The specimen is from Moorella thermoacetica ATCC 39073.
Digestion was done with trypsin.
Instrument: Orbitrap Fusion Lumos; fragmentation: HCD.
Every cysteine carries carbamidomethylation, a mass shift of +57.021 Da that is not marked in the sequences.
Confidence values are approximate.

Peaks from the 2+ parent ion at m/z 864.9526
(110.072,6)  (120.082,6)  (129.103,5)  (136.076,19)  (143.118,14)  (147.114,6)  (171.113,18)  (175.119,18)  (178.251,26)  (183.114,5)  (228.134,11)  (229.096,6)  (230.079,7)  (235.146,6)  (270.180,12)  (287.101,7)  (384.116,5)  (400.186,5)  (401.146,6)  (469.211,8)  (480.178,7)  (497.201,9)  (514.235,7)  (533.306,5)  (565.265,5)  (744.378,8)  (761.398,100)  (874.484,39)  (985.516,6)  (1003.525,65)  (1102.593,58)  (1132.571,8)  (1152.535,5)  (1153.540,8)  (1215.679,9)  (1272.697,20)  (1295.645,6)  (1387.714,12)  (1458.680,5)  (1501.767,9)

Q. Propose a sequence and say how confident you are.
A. INNN[Deamidated]GLVEIPMGTSLR
Match confidence: 0.85
Runners-up: INN[Deamidated]NGLVEIPMGTSLR, probability 0.10
Too few site-determining ions to place the modification firmly.

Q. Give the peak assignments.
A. y1 = 175.119; y5 = 533.306; y7 = 761.398; y8 = 874.484; y9 = 1003.525; y10 = 1102.593; y11 = 1215.679; y12 = 1272.697; y13 = 1387.714; y14 = 1501.767; b2 = 228.134; y7-NH3 = 744.378; y9-H2O = 985.516; b5-NH3 = 497.201; GL-CO internal = 143.118; GL internal = 171.113; NN internal = 229.096; NN[Deamidated] internal = 230.079; GLV internal = 270.180; NN[Deamidated]G internal = 287.101; NN[Deamidated]GL internal = 400.186

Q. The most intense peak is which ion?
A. Peak at m/z 761.398, assigned y7: the last 7 residues (PMGTSLR), charge 1+.

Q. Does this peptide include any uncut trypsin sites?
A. No site was missed.

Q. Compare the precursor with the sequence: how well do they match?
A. The calculated m/z equals 864.9511; accordingly, the error equals +1.7 ppm.

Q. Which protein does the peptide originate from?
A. NAD(P)-dependent iron-only hydrogenase diaphorase component flavoprotein (Moth_1718, Q2RHR9), residues 382 to 397 (not unique: other genes encoding it, 1).